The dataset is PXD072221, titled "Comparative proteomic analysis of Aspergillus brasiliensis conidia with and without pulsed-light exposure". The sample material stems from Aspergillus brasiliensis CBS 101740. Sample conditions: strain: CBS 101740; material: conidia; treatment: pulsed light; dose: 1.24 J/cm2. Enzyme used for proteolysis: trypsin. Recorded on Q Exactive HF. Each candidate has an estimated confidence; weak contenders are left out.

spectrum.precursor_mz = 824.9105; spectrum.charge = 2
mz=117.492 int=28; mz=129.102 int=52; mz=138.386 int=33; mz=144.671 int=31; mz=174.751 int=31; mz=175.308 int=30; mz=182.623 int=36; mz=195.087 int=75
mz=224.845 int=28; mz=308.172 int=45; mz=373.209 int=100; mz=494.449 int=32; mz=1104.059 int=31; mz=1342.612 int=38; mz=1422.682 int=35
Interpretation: HGIWGYAQVYTPEK
Assignment confidence: possible
Other contenders: none found
Peak annotations: 129.102 -> y1-H2O, 195.087 -> b2, 308.172 -> b3, 373.209 -> y3